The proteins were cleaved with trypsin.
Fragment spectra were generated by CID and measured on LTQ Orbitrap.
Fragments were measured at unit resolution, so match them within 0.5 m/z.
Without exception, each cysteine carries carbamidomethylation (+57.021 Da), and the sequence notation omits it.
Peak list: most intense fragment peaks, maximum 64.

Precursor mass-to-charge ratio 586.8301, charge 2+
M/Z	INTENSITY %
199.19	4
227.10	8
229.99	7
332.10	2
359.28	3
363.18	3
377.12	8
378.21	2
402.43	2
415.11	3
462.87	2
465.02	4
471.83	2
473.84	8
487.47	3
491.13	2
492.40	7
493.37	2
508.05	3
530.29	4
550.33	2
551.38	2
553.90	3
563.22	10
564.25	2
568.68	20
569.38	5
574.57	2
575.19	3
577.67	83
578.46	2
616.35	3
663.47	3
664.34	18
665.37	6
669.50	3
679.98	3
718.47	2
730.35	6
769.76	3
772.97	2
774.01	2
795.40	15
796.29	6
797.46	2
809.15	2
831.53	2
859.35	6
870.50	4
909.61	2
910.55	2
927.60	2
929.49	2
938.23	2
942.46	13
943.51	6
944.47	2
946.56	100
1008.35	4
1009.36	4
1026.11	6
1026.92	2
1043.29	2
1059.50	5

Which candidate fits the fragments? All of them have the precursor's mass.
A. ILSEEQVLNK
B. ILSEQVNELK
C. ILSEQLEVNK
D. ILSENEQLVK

Candidate D.

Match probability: 99%
Matched peaks:
ion	m/z
y3	359.28
y5	616.35
y6	730.35
y7	859.35
y8	946.56
y9	1059.50
y9²⁺	530.29
b2	227.10
a2	199.19
a4	415.11
parent-H2O²⁺	577.67